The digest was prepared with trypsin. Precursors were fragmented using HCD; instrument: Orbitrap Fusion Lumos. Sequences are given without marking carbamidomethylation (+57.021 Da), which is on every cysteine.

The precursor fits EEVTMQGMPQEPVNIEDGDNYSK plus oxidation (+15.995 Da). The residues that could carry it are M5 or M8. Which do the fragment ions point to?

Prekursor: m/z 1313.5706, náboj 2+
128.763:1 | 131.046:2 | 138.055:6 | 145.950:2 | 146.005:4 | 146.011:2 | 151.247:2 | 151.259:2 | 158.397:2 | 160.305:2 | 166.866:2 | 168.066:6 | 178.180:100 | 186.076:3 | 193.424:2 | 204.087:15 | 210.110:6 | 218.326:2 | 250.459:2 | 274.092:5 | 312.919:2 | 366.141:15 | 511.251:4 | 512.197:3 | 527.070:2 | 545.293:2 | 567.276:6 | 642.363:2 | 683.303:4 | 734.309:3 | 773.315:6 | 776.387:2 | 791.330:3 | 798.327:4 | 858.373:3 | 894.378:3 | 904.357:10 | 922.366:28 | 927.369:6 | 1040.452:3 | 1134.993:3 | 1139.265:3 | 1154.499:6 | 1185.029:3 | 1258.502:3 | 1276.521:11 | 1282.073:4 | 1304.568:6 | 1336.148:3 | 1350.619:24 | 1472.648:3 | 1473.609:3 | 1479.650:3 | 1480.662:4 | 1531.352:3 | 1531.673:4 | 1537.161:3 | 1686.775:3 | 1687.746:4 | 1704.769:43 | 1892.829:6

The modified site is M5, giving EEVTM[+15.9949]QGMPQEPVNIEDGDNYSK. Take b6 at 734.309, b7 at 791.330 and y17 at 1892.829: this evidence fits M5 and not M8.

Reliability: very strong
Fragment annotation: y4 = 511.251, y6 = 683.303, b6 = 734.309, b7-H2O = 773.315, b7 = 791.330, y7 = 798.327, b8-CH4SO = 858.373, b8-H2O = 904.357, b8 = 922.366, y8 = 927.369, y9 = 1040.452, y20++ = 1134.993, y10 = 1154.499, b11-H2O = 1258.502, b11 = 1276.521, precursor-H2O++ = 1304.568, y12 = 1350.619, b13 = 1472.648, y13 = 1479.650, y13 isotope = 1480.662, y15-H2O = 1686.775, y15-NH3 = 1687.746, y15 = 1704.769, y17 = 1892.829